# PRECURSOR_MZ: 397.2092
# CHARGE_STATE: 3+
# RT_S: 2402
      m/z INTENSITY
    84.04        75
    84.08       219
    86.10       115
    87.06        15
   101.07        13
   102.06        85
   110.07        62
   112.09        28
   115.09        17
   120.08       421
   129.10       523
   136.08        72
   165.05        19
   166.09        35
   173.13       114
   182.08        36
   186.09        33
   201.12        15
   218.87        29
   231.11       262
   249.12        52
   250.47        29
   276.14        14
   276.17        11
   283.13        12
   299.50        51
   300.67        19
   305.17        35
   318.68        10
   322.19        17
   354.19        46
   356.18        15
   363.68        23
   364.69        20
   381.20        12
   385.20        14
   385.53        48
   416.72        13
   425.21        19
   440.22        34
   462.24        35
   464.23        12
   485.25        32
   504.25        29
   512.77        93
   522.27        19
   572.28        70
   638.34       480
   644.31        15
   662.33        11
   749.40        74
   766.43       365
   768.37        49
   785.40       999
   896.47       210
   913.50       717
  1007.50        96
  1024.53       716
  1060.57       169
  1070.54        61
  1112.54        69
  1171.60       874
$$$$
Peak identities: {"y1": 166.09, "y2": 322.19, "y3": 485.25, "y4": 572.28, "y5++": 364.69, "y6": 785.40, "y7": 913.50, "y8": 1060.57, "y8+++": 354.19, "b8": 1024.53, "b8++": 512.77, "y5-NH3++": 356.18, "y6-NH3": 768.37, "y7-NH3": 896.47, "y8-NH3++": 522.27, "b5-H2O++": 300.67, "b8-NH3": 1007.50, "b8-NH3++": 504.25, "a1": 102.06, "a2": 249.12, "internal FK": 276.17, "Imm-K-NH3": 84.08, "Imm-R-NH3": 112.09, "Imm-F": 120.08, "Imm-Y": 136.08}
Call: EFKGRSYRF (prob. 0.99)
Molecular formula: C55H80N16O14
Calculated monoisotopic mass: 1188.6040 Da
Precursor mass error: +1.5 ppm
Bonds covered: 8 of 8
Protein match: Serine/threonine-protein kinase VRK2 (VRK2, Q86Y07)
Position in protein: 110-118
Taxon: Homo sapiens
Precursor neutral mass: 1188.606 Da

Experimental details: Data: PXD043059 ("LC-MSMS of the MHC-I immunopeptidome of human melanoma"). The sample is from Homo sapiens. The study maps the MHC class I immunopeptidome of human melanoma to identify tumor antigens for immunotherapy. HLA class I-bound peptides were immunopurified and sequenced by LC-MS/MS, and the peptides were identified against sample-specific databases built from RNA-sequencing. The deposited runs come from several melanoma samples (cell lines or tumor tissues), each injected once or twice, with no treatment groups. These peptides were analyzed without prior protease digestion. The instrument in this experiment was orbitrap.